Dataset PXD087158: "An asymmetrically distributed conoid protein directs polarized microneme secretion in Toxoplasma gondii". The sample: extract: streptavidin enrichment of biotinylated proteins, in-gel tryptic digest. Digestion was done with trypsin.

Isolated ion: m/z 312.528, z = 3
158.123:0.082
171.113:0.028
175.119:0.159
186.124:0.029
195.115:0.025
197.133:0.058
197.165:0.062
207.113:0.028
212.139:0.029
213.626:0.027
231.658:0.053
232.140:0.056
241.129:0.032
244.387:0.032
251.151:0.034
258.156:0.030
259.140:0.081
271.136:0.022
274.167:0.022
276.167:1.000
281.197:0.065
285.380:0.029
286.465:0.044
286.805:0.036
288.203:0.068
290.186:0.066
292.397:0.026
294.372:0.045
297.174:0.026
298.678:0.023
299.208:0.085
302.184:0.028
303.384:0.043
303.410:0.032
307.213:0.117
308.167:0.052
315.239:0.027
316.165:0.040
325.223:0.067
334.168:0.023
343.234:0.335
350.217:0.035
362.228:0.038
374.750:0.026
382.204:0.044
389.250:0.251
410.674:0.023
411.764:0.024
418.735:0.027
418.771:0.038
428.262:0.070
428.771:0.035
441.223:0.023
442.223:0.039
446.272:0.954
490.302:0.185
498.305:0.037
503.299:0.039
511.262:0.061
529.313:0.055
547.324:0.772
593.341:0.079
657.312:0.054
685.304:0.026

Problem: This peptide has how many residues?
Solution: It has 8 residues.

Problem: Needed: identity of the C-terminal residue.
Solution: It is arginine (R).

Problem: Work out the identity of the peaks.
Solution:
m/z 175.119: y1 +R
m/z 276.167: y2 +T
m/z 389.250: y3 +I
m/z 446.272: y4 +G
m/z 593.341: y5 +F
m/z 297.174: y5++
m/z 343.234: b3 +KTI
m/z 490.302: b4 +F
m/z 547.324: b5 +G
m/z 274.167: b5++
m/z 258.156: y2-H2O
m/z 259.140: y2-NH3
m/z 186.124: y3-H2O++
m/z 428.262: y4-H2O
m/z 212.139: b2-H2O
m/z 325.223: b3-H2O
m/z 529.313: b5-H2O
m/z 315.239: a3
m/z 171.113: int GI

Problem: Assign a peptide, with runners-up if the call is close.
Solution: KTIFGITR
Estimated probability: 0.99